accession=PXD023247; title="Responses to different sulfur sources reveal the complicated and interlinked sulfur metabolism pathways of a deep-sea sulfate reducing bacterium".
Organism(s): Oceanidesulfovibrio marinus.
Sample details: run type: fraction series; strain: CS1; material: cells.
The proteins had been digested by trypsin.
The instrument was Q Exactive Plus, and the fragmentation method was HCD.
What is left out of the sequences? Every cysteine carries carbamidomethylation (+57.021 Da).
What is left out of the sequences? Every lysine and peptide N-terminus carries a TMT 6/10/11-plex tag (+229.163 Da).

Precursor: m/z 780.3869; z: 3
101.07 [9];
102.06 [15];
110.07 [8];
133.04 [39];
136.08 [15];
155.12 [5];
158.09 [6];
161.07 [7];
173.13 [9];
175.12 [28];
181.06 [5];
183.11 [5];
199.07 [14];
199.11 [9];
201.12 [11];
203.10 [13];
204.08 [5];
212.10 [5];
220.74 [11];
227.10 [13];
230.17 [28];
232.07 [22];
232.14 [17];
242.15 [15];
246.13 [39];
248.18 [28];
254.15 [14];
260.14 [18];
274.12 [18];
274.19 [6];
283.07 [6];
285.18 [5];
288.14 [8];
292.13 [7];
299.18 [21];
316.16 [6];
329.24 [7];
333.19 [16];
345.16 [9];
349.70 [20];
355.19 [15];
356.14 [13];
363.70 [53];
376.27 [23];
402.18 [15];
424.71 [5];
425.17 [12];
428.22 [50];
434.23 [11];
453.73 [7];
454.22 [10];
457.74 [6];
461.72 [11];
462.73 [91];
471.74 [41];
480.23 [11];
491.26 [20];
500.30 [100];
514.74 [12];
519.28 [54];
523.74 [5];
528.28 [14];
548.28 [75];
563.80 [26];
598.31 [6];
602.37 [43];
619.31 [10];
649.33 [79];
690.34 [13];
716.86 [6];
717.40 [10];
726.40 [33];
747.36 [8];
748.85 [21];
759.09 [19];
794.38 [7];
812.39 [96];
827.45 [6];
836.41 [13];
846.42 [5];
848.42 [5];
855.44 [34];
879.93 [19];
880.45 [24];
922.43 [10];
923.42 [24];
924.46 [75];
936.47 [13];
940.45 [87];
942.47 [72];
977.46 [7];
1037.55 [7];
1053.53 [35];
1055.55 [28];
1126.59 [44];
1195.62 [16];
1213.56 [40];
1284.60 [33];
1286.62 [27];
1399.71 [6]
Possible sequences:
- VGNPEESLACIQYTGGTTGR (prob. 99%)
Modifications: only the fixed ones; Precursor mass error: -1.6 ppm; Backbone bonds with an ion: 17 of 19
Assigned peaks: 500.30 -> b3; 812.39 -> y8; 940.45 -> y9; 649.33 -> y7; 924.46 -> b7-H2O; 548.28 -> y6; 942.47 -> b7; 1126.59 -> b9; 1213.56 -> y11; 246.13 -> int(CI-CO); 133.04 -> Imm-C(cam); 1053.53 -> y10; 855.44 -> b6; 1284.60 -> y12; 726.40 -> b5; 175.12 -> y1; 1055.55 -> b8; 230.17 -> tag ion; 1286.62 -> b10; 923.42 -> y9-NH3; 232.07 -> int(AC); 491.26 -> y5; 274.12 -> int(CI); 232.14 -> y2; 333.19 -> y3; 136.08 -> Imm-Y; 242.15 -> int(IQ); 102.06 -> Imm-E; 402.18 -> int(CIQ); 356.14 -> int(PEE); 227.10 -> int(PE); 690.34 -> y13-H2O 2+; 203.10 -> int(TT); 461.72 -> y9-H2O 2+; 201.12 -> int(SL); 434.23 -> y4; 922.43 -> y9-H2O; 199.11 -> int(PE-CO); 345.16 -> int(LAC); 101.07 -> Imm-Q; 173.13 -> int(SL-CO); 794.38 -> y8-H2O; 1037.55 -> b8-H2O; 329.24 -> b1; 292.13 -> int(QY); 158.09 -> y1-NH3; 316.16 -> y3-NH3; 1399.71 -> b11; 827.45 -> a6; 183.11 -> int(SL-H2O); 204.08 -> int(AC-CO); 212.10 -> int(NP)